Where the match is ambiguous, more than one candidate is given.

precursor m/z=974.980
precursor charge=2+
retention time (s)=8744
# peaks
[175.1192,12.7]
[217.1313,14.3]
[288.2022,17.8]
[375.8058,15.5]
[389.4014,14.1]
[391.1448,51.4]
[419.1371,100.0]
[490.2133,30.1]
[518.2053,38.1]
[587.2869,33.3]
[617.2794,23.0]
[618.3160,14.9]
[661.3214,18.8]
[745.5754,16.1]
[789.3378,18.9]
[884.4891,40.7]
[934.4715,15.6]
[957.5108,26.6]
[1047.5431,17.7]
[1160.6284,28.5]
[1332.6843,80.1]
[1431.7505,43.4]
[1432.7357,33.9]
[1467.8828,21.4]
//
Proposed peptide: C(pyrocam)AGFVVGDLYALLTHSSR, 35%
Neutral mass: 1947.945 Da
Assigned peaks: y1+ at 175.1192, a4+ at 391.1448, b4+ at 419.1371, a5+ at 490.2133, b5+ at 518.2053, y5+ at 587.2869, b6+ at 617.2794, y8+ at 884.4891, y9+ at 1047.5431, y10+ at 1160.6284, y12+ at 1332.6843, y13+ at 1431.7505

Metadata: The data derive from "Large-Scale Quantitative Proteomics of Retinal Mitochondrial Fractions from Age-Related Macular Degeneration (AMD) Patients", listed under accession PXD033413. Sampled organism(s): Homo sapiens. Sample details: material: retinal pigment epithelium, organelle-enriched fraction; clinical group: early AMD (Minnesota Grading System stage 2). Cleaved with trypsin. Analysis was carried out on Orbitrap Fusion Lumos.